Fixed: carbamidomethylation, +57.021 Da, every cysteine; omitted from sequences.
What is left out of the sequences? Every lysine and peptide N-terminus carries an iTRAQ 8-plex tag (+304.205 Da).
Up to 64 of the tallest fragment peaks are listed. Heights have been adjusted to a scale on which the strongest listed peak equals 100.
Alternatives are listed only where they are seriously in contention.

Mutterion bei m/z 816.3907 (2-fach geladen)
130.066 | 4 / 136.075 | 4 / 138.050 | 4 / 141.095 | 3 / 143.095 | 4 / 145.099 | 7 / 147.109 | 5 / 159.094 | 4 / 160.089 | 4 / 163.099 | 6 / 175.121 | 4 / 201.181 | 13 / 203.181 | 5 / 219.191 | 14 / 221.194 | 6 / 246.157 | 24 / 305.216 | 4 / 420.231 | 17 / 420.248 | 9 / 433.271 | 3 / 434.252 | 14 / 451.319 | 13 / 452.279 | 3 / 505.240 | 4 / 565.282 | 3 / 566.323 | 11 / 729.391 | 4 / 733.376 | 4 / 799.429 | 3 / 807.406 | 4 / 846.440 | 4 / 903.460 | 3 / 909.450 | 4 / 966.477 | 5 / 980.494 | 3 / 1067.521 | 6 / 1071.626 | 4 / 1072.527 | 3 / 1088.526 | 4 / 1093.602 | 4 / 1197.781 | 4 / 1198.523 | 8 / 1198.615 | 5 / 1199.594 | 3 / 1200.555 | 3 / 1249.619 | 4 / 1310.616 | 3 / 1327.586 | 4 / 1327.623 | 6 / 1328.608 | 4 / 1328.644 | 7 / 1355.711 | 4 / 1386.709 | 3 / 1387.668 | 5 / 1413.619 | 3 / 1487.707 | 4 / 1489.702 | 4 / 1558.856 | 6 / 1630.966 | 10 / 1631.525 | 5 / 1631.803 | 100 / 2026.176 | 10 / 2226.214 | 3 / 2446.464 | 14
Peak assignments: 175.121: y1, 246.157: y2, 305.216: whole tag, 434.252: b1, 505.240: y5, 807.406: precursor-H2O++, 909.450: y9, 966.477: y10, 1067.521: y11, 1631.803: precursor
Candidate peptides:
* EMTGSGIFSGN(+0.98)AR (high)
Modified residues: deamidation on N11
Precursor error: -15.9 ppm
Explained intensity: 36%
Bonds covered: 7 of 12
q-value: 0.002
Measured neutral mass: 1630.767 Da

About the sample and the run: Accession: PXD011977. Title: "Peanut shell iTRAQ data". Species of origin: Arachis hypogaea. The sample: run type: fraction series; material: shell; extract: high-pH reversed-phase peptide fraction; itraq channels: mixed treatment conditions. Proteins were subjected to digestion with trypsin. Instrument | TripleTOF 5600.